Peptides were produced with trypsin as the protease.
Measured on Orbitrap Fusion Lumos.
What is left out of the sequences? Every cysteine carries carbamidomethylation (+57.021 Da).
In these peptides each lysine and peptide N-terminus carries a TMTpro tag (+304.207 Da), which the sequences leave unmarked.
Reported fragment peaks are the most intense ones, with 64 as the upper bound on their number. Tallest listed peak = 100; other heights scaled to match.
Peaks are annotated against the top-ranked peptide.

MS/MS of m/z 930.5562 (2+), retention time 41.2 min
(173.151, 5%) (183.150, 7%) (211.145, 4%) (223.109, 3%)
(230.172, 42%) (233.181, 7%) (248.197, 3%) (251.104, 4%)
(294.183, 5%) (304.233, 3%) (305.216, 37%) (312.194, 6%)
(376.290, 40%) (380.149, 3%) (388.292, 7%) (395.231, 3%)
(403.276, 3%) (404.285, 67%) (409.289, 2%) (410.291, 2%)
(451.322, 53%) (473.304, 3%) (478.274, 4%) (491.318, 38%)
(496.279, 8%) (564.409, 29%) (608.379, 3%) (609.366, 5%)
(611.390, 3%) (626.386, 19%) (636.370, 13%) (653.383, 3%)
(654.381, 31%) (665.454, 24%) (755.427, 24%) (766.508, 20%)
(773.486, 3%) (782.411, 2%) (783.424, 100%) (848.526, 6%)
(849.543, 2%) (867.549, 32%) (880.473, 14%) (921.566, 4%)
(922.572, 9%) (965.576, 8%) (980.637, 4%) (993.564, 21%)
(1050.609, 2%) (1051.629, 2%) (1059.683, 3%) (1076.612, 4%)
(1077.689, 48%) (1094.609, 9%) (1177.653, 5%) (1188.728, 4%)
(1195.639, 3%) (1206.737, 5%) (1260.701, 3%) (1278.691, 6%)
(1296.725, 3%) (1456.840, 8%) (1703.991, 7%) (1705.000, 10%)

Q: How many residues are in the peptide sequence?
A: A total of 11 residues.

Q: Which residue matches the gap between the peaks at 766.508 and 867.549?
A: It works out to 101.041, which fits threonine (T) (residue mass 101.048).

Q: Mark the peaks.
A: {"451.32": "y1", "564.41": "y2", "665.45": "y3", "766.51": "y4", "867.55": "y5", "980.64": "y6", "1077.69": "y7", "1206.74": "y8", "1456.84": "y10", "404.29": "b1", "491.32": "b2", "654.38": "b3", "783.42": "b4", "880.47": "b5", "993.56": "b6", "1094.61": "b7", "849.54": "y5-H2O", "1059.68": "y7-H2O", "1188.73": "y8-H2O", "473.30": "b2-H2O", "636.37": "b3-H2O", "1076.61": "b7-H2O", "1177.65": "b8-H2O", "1278.69": "b9-H2O", "376.29": "a1", "626.39": "a3", "755.43": "a4", "183.15": "internal-PI-CO", "211.15": "internal-PI", "223.11": "internal-SY-CO", "251.10": "internal-SY", "294.18": "internal-PIT-H2O", "312.19": "internal-PIT", "380.15": "internal-SYE", "305.22": "cleaved tag"}

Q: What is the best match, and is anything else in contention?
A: VSYEPITTTLK
How sure: almost certain

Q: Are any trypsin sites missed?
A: It has none.